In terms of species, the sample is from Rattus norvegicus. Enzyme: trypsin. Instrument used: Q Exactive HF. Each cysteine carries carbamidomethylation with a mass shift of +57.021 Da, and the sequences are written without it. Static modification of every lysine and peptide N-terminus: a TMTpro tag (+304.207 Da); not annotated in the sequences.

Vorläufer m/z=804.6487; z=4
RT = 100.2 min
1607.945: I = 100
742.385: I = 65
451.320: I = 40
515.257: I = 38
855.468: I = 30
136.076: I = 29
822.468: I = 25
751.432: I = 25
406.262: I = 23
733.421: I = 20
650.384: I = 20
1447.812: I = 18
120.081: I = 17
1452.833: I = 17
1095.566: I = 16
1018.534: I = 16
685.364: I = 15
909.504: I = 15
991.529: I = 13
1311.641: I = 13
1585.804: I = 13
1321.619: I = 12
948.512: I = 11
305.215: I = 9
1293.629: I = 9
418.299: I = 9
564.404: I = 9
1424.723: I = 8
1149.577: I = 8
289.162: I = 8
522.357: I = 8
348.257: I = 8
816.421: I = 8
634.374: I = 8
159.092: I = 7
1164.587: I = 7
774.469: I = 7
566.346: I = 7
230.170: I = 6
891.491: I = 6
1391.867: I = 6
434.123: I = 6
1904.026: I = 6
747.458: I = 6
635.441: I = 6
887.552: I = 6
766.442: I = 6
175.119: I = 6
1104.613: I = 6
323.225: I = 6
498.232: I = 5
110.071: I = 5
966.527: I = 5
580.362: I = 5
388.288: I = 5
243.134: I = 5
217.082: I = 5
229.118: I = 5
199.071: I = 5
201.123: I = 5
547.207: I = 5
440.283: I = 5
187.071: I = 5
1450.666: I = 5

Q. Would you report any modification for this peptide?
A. No, nothing to report.

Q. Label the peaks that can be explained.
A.
| m/z | ion |
|---|---|
| 175.119 | y1+ |
| 289.162 | y2+ |
| 515.257 | y4+ |
| 685.364 | y6+ |
| 742.385 | y7+ |
| 855.468 | y8+ |
| 1018.534 | y9+ |
| 1149.577 | y10+ |
| 1321.619 | y12+ |
| 1450.666 | y13+ |
| 406.262 | b1+ |
| 650.384 | b3+ |
| 751.432 | b4+ |
| 822.468 | b5+ |
| 909.504 | b6+ |
| 966.527 | b7+ |
| 1095.566 | b8+ |
| 1311.641 | b10+ |
| 1424.723 | b11+ |
| 498.232 | y4-NH3+ |
| 733.421 | b4-H2O+ |
| 891.491 | b6-H2O+ |
| 948.512 | b7-H2O+ |
| 1164.587 | b9-H2O+ |
| 1293.629 | b10-H2O+ |
| 187.071 | internal GE |
| 199.071 | internal ES-H2O |
| 201.123 | internal LD-CO |
| 217.082 | internal ES |
| 229.118 | internal LD |
| 243.134 | internal EI |
| 120.081 | imm(F) |
| 136.076 | imm(Y) |
| 305.215 | whole tag |

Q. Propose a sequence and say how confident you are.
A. TPFTASGESEILDLEGDMYLGGLPENR
Estimated confidence: firm, 99%

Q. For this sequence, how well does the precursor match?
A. Theoretical m/z = 804.6489, thus error = -0.2 ppm.

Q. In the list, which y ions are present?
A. y1, y2, y4, y6, y7, y8, y9, y10, y12 and y13.